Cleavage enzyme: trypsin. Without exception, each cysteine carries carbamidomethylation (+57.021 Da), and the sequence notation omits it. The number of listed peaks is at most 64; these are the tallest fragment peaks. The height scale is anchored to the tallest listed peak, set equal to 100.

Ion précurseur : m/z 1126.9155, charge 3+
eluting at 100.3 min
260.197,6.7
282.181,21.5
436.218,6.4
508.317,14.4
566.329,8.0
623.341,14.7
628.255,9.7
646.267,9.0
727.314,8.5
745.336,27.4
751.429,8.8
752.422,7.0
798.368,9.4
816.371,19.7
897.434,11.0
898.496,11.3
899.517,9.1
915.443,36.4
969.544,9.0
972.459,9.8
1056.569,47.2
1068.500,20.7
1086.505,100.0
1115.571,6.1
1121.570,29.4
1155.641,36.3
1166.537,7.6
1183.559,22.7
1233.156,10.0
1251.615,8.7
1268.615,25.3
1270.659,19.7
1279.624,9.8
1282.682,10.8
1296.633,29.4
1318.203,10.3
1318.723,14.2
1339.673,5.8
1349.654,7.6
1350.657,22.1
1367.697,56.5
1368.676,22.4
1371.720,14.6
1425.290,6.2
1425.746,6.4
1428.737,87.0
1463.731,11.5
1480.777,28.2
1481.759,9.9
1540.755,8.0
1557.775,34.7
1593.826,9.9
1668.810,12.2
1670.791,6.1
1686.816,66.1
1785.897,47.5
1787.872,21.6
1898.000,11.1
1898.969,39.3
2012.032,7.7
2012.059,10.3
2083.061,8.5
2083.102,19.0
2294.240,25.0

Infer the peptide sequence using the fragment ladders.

A precursor at m/z 1126.9155 with charge 3+ means a neutral mass of 3377.725 Da.

y series, read from the C-terminus, starting from water plus a proton (19.018):
y2 260.197: +241.179 = maybe K + L/I; order not shown
y4 508.317: +248.120 = maybe F + T; order not shown
y5 623.341: +115.024 = D
y6 751.429: +128.088 = K
y7 898.496: +147.067 = F
y8 969.544: +71.048 = A
y9 1056.569: +87.025 = S
y10 1155.641: +99.072 = V
y11 1270.659: +115.018 = D
y12 1371.720: +101.061 = T
y13 1428.737: +57.017 = G
y14 1557.775: +129.038 = E
y15 1686.816: +129.041 = E
y16 1785.897: +99.081 = V
y17 1898.969: +113.072 = L/I
y18 2012.059: +113.090 = L/I
y19 2083.102: +71.043 = A
From the last y ion up to MH+: 1295.63 = a gap, not read here

From a start of one proton (1.007), the b ions read from the N-terminal end:
b? 646.267: +645.260 = a gap, not read here
b? 745.336: +99.069 = V
b? 816.371: +71.035 = A
b? 915.443: +99.072 = V
b? 972.459: +57.016 = G
b? 1086.505: +114.046 = N
b? 1183.559: +97.054 = P
b? 1296.633: +113.074 = L/I
b? 1593.826: +297.193 = a gap, not read here

So far the sequence reads {645.260}VAVGNPLALLVEEGTDVSAFKD{248.120}{241.179}, with masses in place of the unread parts. Read L as L or I.

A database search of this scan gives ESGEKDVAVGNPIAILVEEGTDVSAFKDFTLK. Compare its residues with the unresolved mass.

ESGEKD weighs 645.261, for the gap of 645.260.
FT weighs 248.116, for the gap of 248.120.
LK weighs 241.179, for the gap of 241.179.
Calculated mass 3377.724 Da; observed 3377.725 Da.

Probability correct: 99%
Peak assignments: 260.197 (y2); 508.317 (y4); 623.341 (y5); 751.429 (y6); 898.496 (y7); 969.544 (y8); 1056.569 (y9); 1155.641 (y10); 1270.659 (y11); 1371.720 (y12); 1428.737 (y13); 1557.775 (y14); 1686.816 (y15); 1785.897 (y16); 1898.969 (y17); 2012.059 (y18); 2083.102 (y19); 646.267 (b6); 745.336 (b7); 816.371 (b8); 915.443 (b9); 972.459 (b10); 1086.505 (b11); 1183.559 (b12); 1296.633 (b13); 1367.697 (b14); 1480.777 (b15); 1593.826 (b16); 1540.755 (y14-NH3); 1668.810 (y15-H2O); 628.255 (b6-H2O); 727.314 (b7-H2O); 798.368 (b8-H2O); 897.434 (b9-H2O); 1068.500 (b11-H2O); 1166.537 (b12-NH3); 1279.624 (b13-NH3); 1349.654 (b14-H2O); 1350.657 (b14-NH3); 1463.731 (b15-NH3); 282.181 (internal PIA)